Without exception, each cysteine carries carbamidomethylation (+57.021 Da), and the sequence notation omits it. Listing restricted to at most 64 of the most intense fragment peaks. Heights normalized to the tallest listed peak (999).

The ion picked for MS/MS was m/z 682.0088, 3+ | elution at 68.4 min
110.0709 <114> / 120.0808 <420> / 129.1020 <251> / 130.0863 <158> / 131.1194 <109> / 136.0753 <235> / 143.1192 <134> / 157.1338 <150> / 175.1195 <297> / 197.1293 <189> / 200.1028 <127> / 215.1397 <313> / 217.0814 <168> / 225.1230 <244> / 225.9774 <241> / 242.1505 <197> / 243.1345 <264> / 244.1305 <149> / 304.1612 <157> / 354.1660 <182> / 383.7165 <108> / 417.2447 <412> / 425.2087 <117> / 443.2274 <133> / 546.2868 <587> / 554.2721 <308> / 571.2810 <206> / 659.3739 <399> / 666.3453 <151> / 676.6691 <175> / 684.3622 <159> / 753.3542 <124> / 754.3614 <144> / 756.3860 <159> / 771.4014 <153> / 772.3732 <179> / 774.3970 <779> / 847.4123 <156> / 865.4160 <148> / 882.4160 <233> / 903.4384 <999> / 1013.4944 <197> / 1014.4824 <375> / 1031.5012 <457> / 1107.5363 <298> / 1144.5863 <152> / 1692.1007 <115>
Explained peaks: y1 +R = 175.1195, y2 +E = 304.1612, y3 +L = 417.2447, y4 +E = 546.2868, y5 +L = 659.3739, y6 +D = 774.3970, y7 +E = 903.4384, y8 +Q = 1031.5012, y9 +L = 1144.5863, b2 +EL = 243.1345, b5 +EAQ = 571.2810, b6 +I = 684.3622, b7 +S = 771.4014, y6-H2O = 756.3860, y7-H2O++ = 443.2274, y8-H2O = 1013.4944, y8-NH3 = 1014.4824, b2-H2O = 225.1230, b3-H2O = 354.1660, b4-H2O = 425.2087, b6-H2O = 666.3453, b7-NH3 = 754.3614, b8-H2O = 882.4160, a2 = 215.1397, internal AQ = 200.1028, internal SE = 217.0814, internal QI = 242.1505
First choice: ELEAQISELQEDLELER [toss-up]; else ELEAQLSELQEDLELER [toss-up]
Mass alone cannot separate the I and L versions.
Precursor neutral mass: 2043.005 Da

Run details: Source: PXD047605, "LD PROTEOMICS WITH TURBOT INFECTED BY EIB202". Species sampled: Scophthalmus maximus. Sample details: material: liver lipid droplets; time: 48 hours post-injection; treatment: PBS injection (control). The protease here was trypsin. The measurements used Q Exactive HF as the mass spectrometer and HCD for fragmentation.